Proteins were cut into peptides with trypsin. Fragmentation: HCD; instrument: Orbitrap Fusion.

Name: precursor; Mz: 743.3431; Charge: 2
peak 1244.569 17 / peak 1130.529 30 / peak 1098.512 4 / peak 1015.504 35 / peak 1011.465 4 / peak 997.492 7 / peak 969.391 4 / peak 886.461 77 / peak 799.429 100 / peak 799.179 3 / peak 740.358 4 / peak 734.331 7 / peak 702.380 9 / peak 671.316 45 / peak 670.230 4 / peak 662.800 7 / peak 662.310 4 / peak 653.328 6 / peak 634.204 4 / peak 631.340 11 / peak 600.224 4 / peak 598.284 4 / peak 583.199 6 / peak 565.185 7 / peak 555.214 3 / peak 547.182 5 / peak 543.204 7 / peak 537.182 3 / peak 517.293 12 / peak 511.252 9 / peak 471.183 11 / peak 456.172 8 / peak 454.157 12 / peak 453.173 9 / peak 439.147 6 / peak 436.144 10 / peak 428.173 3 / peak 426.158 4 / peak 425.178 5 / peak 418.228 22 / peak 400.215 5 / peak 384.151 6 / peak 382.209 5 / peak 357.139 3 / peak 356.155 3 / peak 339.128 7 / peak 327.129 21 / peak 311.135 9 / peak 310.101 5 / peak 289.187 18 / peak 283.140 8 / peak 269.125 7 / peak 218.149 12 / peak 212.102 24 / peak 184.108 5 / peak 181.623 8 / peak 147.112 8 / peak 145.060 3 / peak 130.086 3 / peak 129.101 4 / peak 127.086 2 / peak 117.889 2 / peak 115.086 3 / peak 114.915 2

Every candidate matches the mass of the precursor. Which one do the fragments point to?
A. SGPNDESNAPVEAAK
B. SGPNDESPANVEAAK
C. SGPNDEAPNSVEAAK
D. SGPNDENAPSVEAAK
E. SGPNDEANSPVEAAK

B, sequence SGPNDESPANVEAAK.

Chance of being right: 0.99
Fragment annotation: 129.101 y1-H2O; 130.086 y1-NH3; 145.060 b2; 147.112 y1; 184.108 int PN-CO; 212.102 int PN; 218.149 y2; 269.125 int GPN; 283.140 int PAN; 289.187 y3; 327.129 int PND; 339.128 b4-NH3; 356.155 b4; 382.209 int PANV; 384.151 int GPND; 400.215 y8++; 418.228 y4; 453.173 b5-H2O; 454.157 b5-NH3; 456.172 int PNDE; 471.183 b5; 511.252 int PANVE; 517.293 y5; 543.204 int PNDES; 583.199 b6-NH3; 600.224 b6; 631.340 y6; 662.310 y13-H2O++; 662.800 y13-NH3++; 670.230 b7-NH3; 671.316 y13++; 702.380 y7; 734.331 precursor-H2O++; 799.429 y8; 886.461 y9; 969.391 b10; 997.492 y10-H2O; 1015.504 y10; 1130.529 y11; 1244.569 y12